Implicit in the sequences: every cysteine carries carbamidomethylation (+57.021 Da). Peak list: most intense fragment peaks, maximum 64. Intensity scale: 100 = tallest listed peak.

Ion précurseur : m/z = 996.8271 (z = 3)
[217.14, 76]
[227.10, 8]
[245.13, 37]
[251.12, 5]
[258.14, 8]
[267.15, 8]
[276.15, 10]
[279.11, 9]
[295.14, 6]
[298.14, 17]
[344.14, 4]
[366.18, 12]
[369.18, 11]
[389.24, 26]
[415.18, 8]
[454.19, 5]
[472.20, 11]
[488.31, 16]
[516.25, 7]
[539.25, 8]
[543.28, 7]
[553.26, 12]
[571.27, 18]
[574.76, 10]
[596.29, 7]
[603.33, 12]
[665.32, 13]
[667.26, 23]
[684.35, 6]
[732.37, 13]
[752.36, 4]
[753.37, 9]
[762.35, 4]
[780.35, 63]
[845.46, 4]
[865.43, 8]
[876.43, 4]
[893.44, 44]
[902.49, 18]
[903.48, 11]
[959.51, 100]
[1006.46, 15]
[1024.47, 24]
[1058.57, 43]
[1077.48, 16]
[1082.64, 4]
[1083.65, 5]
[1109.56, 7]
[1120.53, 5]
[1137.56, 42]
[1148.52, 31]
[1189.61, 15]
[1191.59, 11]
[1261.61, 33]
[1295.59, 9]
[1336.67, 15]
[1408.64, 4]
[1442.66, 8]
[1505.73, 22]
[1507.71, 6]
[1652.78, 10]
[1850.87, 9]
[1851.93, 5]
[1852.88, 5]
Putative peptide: MIIN[Deamidated]GELDHIPEAAFFMVGGIEDVLEK (confidence 90%)
PTMs: deamidation on N4
Elemental formula: C135H210N30O42S2
Calculated mass: 2987.4660 Da
Mass error: -2.2 ppm
Share of listed intensity explained: 61%
Cleavages seen: 15 of 26
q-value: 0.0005
Protein: ATP synthase subunit beta (A0A3Q0KEM2)
Precursor neutral mass: 2987.459 Da
What each peak is:
217.14: a2
227.10: PE internal
245.13: b2
251.12: FM-CO internal
258.14: y2-H2O
267.15: FF-CO internal
276.15: y2
279.11: FM internal
295.14: FF internal
298.14: PEA internal
344.14: EDV internal
366.18: LDH internal
369.18: PEAA internal
389.24: y3
415.18: IN[Deamidated]GE internal
488.31: y4
516.25: PEAAF internal
603.33: y5
732.37: y6
753.37: b14^2
845.46: y7
902.49: y8
959.51: y9
1006.46: b9-H2O
1024.47: b9
1058.57: y10
1109.56: a10
1120.53: b10-NH3
1137.56: b10
1189.61: y11
1336.67: y12
1505.73: b14
1652.78: b15
1851.93: y17

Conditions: Taxon: Schistosoma mansoni. Sample details: material: male head; time: adult, 45 days after mouse infection; sex: male. Protein cleavage by trypsin.